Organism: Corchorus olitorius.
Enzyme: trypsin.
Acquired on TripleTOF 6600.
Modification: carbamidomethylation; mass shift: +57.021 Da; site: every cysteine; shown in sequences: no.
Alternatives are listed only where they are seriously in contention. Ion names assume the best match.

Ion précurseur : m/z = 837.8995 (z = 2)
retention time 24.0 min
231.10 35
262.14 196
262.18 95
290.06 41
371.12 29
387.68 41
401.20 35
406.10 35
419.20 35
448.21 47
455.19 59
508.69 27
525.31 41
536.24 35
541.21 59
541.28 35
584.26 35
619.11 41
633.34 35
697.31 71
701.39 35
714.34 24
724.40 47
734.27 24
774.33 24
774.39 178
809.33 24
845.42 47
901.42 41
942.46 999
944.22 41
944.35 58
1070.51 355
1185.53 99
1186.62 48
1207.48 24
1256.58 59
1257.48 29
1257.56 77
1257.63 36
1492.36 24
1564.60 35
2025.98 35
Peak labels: 262.14 (y2) | 401.20 (b4-H2O) | 419.20 (b4) | 448.21 (y4) | 584.26 (y13-H2O 2+) | 774.39 (y8) | 845.42 (y9) | 901.42 (b10) | 942.46 (y10) | 1070.51 (y12) | 1185.53 (y13) | 1256.58 (y14)
First choice: TIGM(+15.99)ADGAPAPAASADSR (prob. 90%)
Modifications: oxidation on M4
Elemental formula: C67H111N21O27S
Calculated monoisotopic mass: 1673.7679 Da
Precursor mass error: +9.9 ppm
Matched intensity: 63%
Backbone bonds with an ion: 8 of 17
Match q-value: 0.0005
Protein's organism: Corchorus olitorius
Residues the ladder does not order: T1-M4, G7-A8, P11-S14, A15-D16, S17-R18